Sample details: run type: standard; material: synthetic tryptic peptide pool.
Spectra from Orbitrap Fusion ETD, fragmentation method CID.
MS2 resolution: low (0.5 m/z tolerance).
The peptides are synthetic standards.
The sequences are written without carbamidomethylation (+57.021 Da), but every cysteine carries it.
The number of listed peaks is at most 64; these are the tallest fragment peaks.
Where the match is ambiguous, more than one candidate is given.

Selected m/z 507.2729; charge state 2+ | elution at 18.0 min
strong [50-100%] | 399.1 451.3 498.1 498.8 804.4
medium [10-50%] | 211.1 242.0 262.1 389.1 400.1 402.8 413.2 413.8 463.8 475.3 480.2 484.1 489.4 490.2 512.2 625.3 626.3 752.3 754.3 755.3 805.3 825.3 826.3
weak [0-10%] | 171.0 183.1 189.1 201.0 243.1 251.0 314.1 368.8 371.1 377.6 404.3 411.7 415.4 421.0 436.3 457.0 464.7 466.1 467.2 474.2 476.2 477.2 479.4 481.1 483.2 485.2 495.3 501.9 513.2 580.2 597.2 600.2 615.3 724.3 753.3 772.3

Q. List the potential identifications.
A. STAEILHSR - 99%

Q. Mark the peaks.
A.
262.1 y2
399.1 y3
512.2 y4
625.3 y5
754.3 y6
825.3 y7
413.2 y7++
463.8 y8++
189.1 b2
389.1 b4
615.3 b6
752.3 b7
171.0 b2-H2O
242.0 b3-H2O
371.1 b4-H2O
484.1 b5-H2O
597.2 b6-H2O
474.2 a5
724.3 a7
498.1 p-H2O++
400.1 y3 M+1
626.3 y5 M+1
753.3 b7 M+1
755.3 y6 M+1
826.3 y7 M+1

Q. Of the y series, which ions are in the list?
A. y2, y3, y4, y5, y6, y7 and y8.

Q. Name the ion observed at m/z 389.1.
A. m/z 389.1 is b4: the first 4 residues (STAE), charge 1+.

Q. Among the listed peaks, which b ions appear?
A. b2, b4, b6 and b7.